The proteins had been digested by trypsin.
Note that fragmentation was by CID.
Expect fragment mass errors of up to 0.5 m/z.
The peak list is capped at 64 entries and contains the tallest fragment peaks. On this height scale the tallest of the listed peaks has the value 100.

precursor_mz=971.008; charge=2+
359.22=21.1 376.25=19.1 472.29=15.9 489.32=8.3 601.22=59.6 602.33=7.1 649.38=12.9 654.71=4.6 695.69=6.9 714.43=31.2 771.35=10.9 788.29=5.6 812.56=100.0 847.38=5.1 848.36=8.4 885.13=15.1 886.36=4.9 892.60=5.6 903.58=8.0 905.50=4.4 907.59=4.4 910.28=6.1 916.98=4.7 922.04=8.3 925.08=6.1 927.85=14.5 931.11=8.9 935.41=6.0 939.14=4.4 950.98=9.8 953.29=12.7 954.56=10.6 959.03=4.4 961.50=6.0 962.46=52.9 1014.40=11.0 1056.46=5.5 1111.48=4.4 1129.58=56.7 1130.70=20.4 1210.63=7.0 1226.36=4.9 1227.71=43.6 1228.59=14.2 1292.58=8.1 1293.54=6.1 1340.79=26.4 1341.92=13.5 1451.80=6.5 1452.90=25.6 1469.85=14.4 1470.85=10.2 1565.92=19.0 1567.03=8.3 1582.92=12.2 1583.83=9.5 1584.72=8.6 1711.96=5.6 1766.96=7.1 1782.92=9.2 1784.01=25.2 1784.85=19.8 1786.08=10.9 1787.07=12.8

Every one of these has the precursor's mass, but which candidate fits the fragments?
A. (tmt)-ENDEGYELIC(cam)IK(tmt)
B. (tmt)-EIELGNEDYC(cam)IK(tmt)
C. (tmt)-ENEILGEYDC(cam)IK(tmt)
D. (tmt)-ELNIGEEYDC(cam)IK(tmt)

(tmt)-EIELGNEDYC(cam)IK(tmt), choice B. Matched b and y fragment ions: 8 for A, 21 for B, 14 for C and 14 for D.

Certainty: very strong, 99%
Annotation: y4 = 812.56 | b3 = 601.22 | b8 = 1129.58 | precursor-H2O 2+ = 962.46 | y8 = 1227.71 | b4 = 714.43 | y9 = 1340.79 | b10 or y10-NH3 = 1452.90 | b1 = 359.22 | b8 M+1 = 1130.70 | y1 = 376.25 | b11 or y11-NH3 = 1565.92 | b2 = 472.29 | y10 = 1469.85 | y8 M+1 = 1228.59 | y9 M+1 = 1341.92 | y3 = 649.38 | y11 = 1582.92 | b7 = 1014.40 | b5 = 771.35 | y10 M+1 = 1470.85 | y11 M+1 = 1583.83 | y2 = 489.32 | b9 = 1292.58 | b3 M+1 = 602.33 | y8-NH3 = 1210.63 | y10-H2O = 1451.80 | b9 M+1 = 1293.54 | y6 = 1056.46 | b8-H2O = 1111.48